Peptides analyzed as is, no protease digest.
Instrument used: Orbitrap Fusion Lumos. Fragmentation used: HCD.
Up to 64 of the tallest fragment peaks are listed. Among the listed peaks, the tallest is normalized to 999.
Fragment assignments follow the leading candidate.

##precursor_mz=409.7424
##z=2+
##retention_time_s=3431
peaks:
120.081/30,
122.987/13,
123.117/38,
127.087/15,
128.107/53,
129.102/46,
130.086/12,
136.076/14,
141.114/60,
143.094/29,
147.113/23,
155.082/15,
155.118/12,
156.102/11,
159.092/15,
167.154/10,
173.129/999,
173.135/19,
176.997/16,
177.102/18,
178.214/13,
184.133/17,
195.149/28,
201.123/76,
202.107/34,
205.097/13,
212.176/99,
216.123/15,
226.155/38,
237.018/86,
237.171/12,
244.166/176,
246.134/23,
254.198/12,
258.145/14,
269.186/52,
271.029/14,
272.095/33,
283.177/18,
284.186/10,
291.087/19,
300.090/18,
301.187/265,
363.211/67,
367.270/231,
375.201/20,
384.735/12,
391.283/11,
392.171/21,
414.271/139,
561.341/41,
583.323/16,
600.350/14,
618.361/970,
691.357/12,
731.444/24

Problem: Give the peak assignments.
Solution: y1 +K 147.113 | y2 +P 244.166 | y3 +G 301.187 | y4 +L 414.271 | y5 +F 561.341 | y6 +G 618.361 | y7 +L 731.444 | b2 +SL 201.123 | b3 +G 258.145 | y1-H2O 129.102 | y1-NH3 130.086 | y2-H2O 226.155 | y3-H2O 283.177 | a2 173.129 | internal-GP-CO 127.087 | internal-GP 155.082 | internal-GF-CO 177.102 | internal-GF 205.097 | internal-GFLG 375.201 | imm F 120.081

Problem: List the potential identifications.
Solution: SLGFLGPK
Probability correct: 0.99

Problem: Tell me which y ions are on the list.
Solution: y1, y2, y3, y4, y5, y6 and y7.

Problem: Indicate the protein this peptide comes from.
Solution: Centrosome-associated protein ALMS1 (ALMS1, Q8TCU4), residues 3113 to 3120.

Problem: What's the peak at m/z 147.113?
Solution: m/z: 147.113 | Ion: y1 | Description: the last residue (K), charge 1+

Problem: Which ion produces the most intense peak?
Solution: The annotation at m/z 173.129 is a2, which stands for the first 2 residues (SL), charge 1+, minus CO.